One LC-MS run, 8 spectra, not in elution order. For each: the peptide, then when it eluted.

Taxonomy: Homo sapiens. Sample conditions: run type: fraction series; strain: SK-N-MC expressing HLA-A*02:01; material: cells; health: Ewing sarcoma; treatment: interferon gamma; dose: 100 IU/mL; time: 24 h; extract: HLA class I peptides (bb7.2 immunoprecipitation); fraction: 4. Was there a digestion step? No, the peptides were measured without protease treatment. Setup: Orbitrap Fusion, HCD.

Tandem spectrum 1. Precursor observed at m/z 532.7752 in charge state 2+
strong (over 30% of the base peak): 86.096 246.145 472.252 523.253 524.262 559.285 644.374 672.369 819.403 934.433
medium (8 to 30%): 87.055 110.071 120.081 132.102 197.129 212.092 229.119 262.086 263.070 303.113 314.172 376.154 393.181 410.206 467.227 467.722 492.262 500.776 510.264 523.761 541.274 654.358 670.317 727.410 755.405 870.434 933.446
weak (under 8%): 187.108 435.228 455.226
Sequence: RLSDSIM[+15.9949]NL (confident, 99%)
Peaks accounted for:
| m/z | ion |
|---|---|
| 86.096 | imm. L/I |
| 87.055 | imm. N |
| 132.102 | y1 |
| 229.119 | y2-NH3 |
| 246.145 | y2 |
| 262.086 | internal M[+15.9949]N |
| 376.154 | y3-NH3 |
| 393.181 | y3 |
| 410.206 | b7++ |
| 455.226 | b4-NH3 |
| 467.227 | b8++ |
| 472.252 | b4 |
| 500.776 | prec-CH4SO++ |
| 524.262 | prec-NH3++ |
| 541.274 | b5-H2O |
| 559.285 | b5 |
| 644.374 | a6 |
| 654.358 | b6-H2O |
| 672.369 | b6 |
| 755.405 | b7-CH4SO |
| 819.403 | b7 |
| 933.446 | b8 |
tR = 55.1 min

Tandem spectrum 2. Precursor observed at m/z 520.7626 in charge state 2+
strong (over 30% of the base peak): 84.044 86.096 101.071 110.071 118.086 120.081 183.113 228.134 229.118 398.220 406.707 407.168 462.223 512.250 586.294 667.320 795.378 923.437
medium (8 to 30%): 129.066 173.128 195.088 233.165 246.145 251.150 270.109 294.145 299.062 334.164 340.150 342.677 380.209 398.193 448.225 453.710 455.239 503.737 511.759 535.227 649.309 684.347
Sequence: FLHGPDQQV (confident, 99%)
Peaks accounted for:
| m/z | ion |
|---|---|
| 84.044 | imm. Q-NH3 |
| 86.096 | imm. L/I |
| 101.071 | imm. Q |
| 110.071 | imm. H |
| 118.086 | y1 |
| 120.081 | imm. F |
| 195.088 | internal HG |
| 228.134 | y2-H2O |
| 229.118 | y2-NH3 |
| 233.165 | a2 |
| 246.145 | y2 |
| 251.150 | internal LH |
| 270.109 | internal GPD |
| 334.164 | b6++ |
| 380.209 | b3-H2O |
| 398.193 | b7++ |
| 398.220 | b3 |
| 407.168 | internal HGPD |
| 453.710 | b8-NH3++ |
| 455.239 | b4 |
| 462.223 | b8++ |
| 511.759 | prec-H2O++ |
| 512.250 | prec-NH3++ |
| 649.309 | b6-H2O |
| 667.320 | b6 |
| 795.378 | b7 |
| 923.437 | b8 |
tR = 42.4 min

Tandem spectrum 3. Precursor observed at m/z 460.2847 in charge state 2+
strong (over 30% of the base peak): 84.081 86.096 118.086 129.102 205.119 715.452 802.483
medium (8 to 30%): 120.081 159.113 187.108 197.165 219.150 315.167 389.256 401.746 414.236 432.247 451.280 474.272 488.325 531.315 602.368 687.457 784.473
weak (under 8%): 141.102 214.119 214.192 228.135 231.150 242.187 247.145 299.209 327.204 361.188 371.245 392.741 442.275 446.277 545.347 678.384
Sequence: KIFVGGLSV (confident, 99%)
Peaks accounted for:
| m/z | ion |
|---|---|
| 84.081 | imm. K-NH3 |
| 86.096 | imm. L/I |
| 118.086 | y1 |
| 120.081 | imm. F |
| 187.108 | y2-H2O |
| 205.119 | y2 |
| 214.119 | internal VGG |
| 214.192 | a2 |
| 219.150 | internal FV-CO |
| 228.135 | internal GGL |
| 242.187 | b2 |
| 247.145 | internal FV |
| 315.167 | internal GGLS |
| 327.204 | internal VGGL |
| 361.188 | internal FVGG |
| 371.245 | b3-H2O |
| 389.256 | b3 |
| 392.741 | b8-H2O++ |
| 401.746 | b8++ |
| 414.236 | y5-H2O |
| 432.247 | y5 |
| 451.280 | prec-H2O++ |
| 488.325 | b4 |
| 531.315 | y6 |
| 545.347 | b5 |
| 602.368 | b6 |
| 678.384 | y7 |
| 687.457 | a7 |
| 715.452 | b7 |
| 784.473 | b8-H2O |
| 802.483 | b8 |
tR = 70.8 min

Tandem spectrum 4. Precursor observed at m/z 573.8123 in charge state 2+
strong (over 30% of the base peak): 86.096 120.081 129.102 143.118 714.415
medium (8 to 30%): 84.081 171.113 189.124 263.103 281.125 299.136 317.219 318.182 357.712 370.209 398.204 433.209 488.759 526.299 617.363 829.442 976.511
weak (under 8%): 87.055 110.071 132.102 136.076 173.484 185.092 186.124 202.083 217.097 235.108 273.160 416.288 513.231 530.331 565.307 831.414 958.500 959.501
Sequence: GLFDPSNVKGL (confident, 99%)
Peaks accounted for:
| m/z | ion |
|---|---|
| 84.081 | imm. K-NH3 |
| 86.096 | imm. L/I |
| 87.055 | imm. N |
| 120.081 | imm. F |
| 132.102 | y1 |
| 143.118 | a2 |
| 171.113 | b2 |
| 185.092 | internal PS |
| 186.124 | internal KG |
| 189.124 | y2 |
| 202.083 | internal SN |
| 235.108 | internal FD-CO |
| 263.103 | internal FD |
| 281.125 | internal PSN-H2O |
| 299.136 | internal PSN |
| 317.219 | y3 |
| 318.182 | b3 |
| 357.712 | y7++ |
| 398.204 | internal PSNV |
| 416.288 | y4 |
| 433.209 | b4 |
| 488.759 | y9++ |
| 526.299 | internal PSNVK |
| 530.331 | y5 |
| 617.363 | y6 |
| 714.415 | y7 |
| 829.442 | y8 |
| 958.500 | b9 |
| 959.501 | b9 isotope |
| 976.511 | y9 |
tR = 77.4 min

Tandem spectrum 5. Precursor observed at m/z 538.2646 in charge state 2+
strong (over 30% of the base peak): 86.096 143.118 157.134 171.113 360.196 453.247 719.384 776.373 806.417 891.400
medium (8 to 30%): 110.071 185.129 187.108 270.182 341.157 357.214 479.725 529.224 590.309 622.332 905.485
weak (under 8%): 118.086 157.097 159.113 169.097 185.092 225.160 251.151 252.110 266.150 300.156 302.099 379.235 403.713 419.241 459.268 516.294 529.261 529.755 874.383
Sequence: ALDGEMRNAV (confident, 99%)
Peaks accounted for:
| m/z | ion |
|---|---|
| 86.096 | imm. L/I |
| 118.086 | y1 |
| 157.134 | a2 |
| 171.113 | y2-H2O |
| 185.129 | b2 |
| 300.156 | b3 |
| 302.099 | internal DGE |
| 459.268 | y4 |
| 479.725 | b9++ |
| 529.261 | prec-H2O++ |
| 529.755 | prec-NH3++ |
| 590.309 | y5 |
| 776.373 | y7 |
| 891.400 | y8 |
tR = 44.0 min

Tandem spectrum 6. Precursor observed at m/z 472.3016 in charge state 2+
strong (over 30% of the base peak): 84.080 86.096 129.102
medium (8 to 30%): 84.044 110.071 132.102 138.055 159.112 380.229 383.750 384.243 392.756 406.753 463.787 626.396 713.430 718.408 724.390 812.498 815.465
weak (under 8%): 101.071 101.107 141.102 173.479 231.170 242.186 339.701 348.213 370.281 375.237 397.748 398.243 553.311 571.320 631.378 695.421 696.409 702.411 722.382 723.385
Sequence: KLKAGQSVI (confident, 99%)
Peaks accounted for:
| m/z | ion |
|---|---|
| 84.044 | imm. Q-NH3 |
| 84.080 | imm. K-NH3 |
| 86.096 | imm. L/I |
| 101.071 | imm. Q |
| 101.107 | a1 |
| 132.102 | y1 |
| 231.170 | y2 |
| 242.186 | b2 |
| 348.213 | b7-H2O++ |
| 370.281 | b3 |
| 397.748 | b8-H2O++ |
| 398.243 | b8-NH3++ |
| 406.753 | b8++ |
| 463.787 | prec-NH3++ |
| 626.396 | b6 |
| 695.421 | b7-H2O |
| 696.409 | b7-NH3 |
| 702.411 | y7 |
| 713.430 | b7 |
| 812.498 | b8 |
tR = 29.4 min

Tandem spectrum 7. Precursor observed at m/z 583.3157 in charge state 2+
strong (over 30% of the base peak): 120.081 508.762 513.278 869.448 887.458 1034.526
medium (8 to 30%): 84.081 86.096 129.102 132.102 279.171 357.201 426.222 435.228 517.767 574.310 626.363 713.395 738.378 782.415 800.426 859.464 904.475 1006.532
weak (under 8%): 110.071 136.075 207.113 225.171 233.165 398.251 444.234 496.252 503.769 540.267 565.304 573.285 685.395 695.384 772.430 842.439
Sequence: RLQDLSSSFL (confident, 99%)
Peaks accounted for:
| m/z | ion |
|---|---|
| 86.096 | imm. L/I |
| 120.081 | imm. F |
| 132.102 | y1 |
| 279.171 | y2 |
| 357.201 | b6++ |
| 398.251 | b3 |
| 435.228 | y4-H2O |
| 444.234 | b8++ |
| 496.252 | b4-NH3 |
| 508.762 | b9-H2O++ |
| 513.278 | b4 |
| 517.767 | b9++ |
| 540.267 | y5 |
| 574.310 | prec-H2O++ |
| 626.363 | b5 |
| 685.395 | a6 |
| 695.384 | b6-H2O |
| 713.395 | b6 |
| 772.430 | a7 |
| 782.415 | b7-H2O |
| 800.426 | b7 |
| 859.464 | a8 |
| 869.448 | b8-H2O |
| 887.458 | b8 |
| 1006.532 | a9 |
| 1034.526 | b9 |
tR = 76.6 min

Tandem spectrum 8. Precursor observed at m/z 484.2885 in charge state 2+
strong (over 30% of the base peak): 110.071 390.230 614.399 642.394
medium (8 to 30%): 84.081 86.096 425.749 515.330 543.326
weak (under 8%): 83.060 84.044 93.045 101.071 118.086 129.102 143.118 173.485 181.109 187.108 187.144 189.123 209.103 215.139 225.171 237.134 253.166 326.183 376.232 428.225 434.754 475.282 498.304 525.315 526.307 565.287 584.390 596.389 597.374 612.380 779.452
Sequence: RLVSSVHAV (confident, 99%)
Peaks accounted for:
| m/z | ion |
|---|---|
| 86.096 | imm. L/I |
| 110.071 | imm. H |
| 118.086 | y1 |
| 181.109 | internal HA-CO |
| 187.108 | internal VS |
| 189.123 | y2 |
| 209.103 | internal HA |
| 237.134 | internal VH |
| 253.166 | b2-NH3 |
| 326.183 | y3 |
| 390.230 | b7++ |
| 425.749 | b8++ |
| 475.282 | prec-H2O++ |
| 515.330 | a5 |
| 525.315 | b5-H2O |
| 543.326 | b5 |
| 614.399 | a6 |
| 642.394 | b6 |
| 779.452 | b7 |
tR = 33.8 min